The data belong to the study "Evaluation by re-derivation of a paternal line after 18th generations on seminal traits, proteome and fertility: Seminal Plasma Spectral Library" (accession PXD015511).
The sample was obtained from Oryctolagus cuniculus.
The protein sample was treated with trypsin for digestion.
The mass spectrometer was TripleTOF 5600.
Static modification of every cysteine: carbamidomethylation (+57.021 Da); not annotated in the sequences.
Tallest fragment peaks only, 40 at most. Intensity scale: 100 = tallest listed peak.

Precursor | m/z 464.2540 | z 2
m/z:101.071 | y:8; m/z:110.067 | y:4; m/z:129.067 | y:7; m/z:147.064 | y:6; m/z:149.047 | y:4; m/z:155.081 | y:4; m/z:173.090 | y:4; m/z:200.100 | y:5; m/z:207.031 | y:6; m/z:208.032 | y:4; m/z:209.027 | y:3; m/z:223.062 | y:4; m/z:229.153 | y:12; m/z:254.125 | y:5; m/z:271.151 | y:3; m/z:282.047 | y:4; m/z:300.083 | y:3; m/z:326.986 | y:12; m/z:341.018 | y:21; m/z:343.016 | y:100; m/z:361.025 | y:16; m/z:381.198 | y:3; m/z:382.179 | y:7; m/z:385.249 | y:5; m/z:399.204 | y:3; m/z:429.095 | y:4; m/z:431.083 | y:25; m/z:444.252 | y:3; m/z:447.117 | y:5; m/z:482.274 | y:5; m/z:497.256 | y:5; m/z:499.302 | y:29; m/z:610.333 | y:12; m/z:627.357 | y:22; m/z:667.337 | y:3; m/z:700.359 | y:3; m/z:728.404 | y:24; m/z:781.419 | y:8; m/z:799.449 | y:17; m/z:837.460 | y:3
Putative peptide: GAATQNRPL - firm, 99%
Mods: none
Elemental formula: C38H66N14O13
Theoretical neutral mass: 926.4934 Da
Backbone bonds with an ion: 6 of 8
Observed mass: 926.493 Da
Residues whose order the peaks leave open: G1-A2, P8-L9
Fragment ions:
ion	m/z
a(2)	101.071
b(2)	129.067
b(3)	200.100
y(2)	229.153
y(3)	385.249
y(4)-NH3	482.274
y(4)	499.302
y(5)-NH3	610.333
y(5)	627.357
y(6)	728.404
y(7)-H2O	781.419
y(7)	799.449